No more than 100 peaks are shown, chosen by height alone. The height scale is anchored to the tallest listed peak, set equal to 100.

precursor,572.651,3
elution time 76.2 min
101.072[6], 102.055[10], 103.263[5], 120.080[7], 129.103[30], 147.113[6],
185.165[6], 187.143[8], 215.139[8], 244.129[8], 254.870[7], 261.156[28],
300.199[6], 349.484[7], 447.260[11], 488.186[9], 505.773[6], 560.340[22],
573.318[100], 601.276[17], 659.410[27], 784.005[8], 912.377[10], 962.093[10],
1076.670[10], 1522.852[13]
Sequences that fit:
#1 NMQNLLETIVLSVNK: 99%
Modified residues: none
Monoisotopic mass: 1714.9288 Da
Explained intensity: 47%
Bond coverage: 6 of 14
Protein: Putative exported beta-lactamase protein (TPE_2035, S6A8V9)
Residues: 136-150
Peak assignments: 101.072 Imm-Q, 102.055 Imm-E, 129.103 y(1)-H2O, 147.113 y(1), 187.143 int(TI-CO), 215.139 int(TI), 244.129 y(2)-NH3, 261.156 y(2), 447.260 y(4), 560.340 y(5), 601.276 b(5), 659.410 y(6)

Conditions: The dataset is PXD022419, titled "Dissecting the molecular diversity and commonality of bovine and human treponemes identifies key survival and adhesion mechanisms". Recorded for this sample: organism: Treponema pedis; material: cell pellet. The peptides result from digestion with trypsin. These spectra were measured on Q Exactive.